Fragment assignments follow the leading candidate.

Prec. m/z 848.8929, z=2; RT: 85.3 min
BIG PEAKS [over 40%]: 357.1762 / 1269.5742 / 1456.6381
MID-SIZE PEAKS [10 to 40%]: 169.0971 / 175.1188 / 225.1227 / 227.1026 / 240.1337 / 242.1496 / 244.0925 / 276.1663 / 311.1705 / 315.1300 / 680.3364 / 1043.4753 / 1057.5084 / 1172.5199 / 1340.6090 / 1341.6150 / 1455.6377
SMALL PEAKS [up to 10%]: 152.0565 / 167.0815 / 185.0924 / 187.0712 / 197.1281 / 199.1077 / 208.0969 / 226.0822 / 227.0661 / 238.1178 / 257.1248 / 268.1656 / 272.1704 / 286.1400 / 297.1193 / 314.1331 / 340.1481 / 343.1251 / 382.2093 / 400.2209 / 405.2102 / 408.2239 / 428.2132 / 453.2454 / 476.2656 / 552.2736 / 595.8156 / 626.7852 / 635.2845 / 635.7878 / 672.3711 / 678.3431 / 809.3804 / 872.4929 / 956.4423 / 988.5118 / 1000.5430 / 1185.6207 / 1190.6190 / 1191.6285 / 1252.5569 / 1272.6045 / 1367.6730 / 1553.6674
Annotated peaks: 169.0971 (internal AP), 175.1188 (y1), 199.1077 (internal PE-CO), 225.1227 (b2-NH3), 227.1026 (internal PE), 242.1496 (b2), 244.0925 (internal QD), 276.1663 (y2), 314.1331 (internal PES), 315.1300 (internal QDA), 340.1481 (b3-NH3), 357.1762 (b3), 400.2209 (a4), 405.2102 (y3), 428.2132 (b4), 552.2736 (y4), 635.2845 (y10^2), 635.7878 (y10^2 13C), 680.3364 (y5), 809.3804 (y6), 956.4423 (y7), 1043.4753 (y8), 1172.5199 (y9), 1252.5569 (y10-NH3), 1269.5742 (y10), 1340.6090 (y11), 1341.6150 (y11 13C), 1455.6377 (y12), 1456.6381 (y12 13C)
Proposed peptide: IQDAPESFEQFETR
Chance of being right: 99%
Molecular formula: C74H109N19O27 | Precursor error: -1.6 ppm | Matched intensity: 75% | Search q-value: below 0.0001 | Measured neutral mass: 1695.771 Da | Order taken from the database: I1-Q2
Probable second peptide in the scan: ADVIGATAPAAAPASAAPAPAAAAAPAAAPSGPGADMVAR (4+, m/z 849.19): 187.0712 (b2), 286.1400 (b3), 476.2656 (y4), 1057.5084 (y11), 1367.6730 (y15)

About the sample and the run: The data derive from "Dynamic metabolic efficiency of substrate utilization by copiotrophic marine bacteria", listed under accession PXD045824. Species listed for the study: Alteromonas macleodii and Ruegeria pomeroyi DSS-3. Conditions of this sample: strain: DSS-3; material: cells; medium: glucose + acetate. Digestion was done with trypsin. Instrument = Orbitrap Fusion.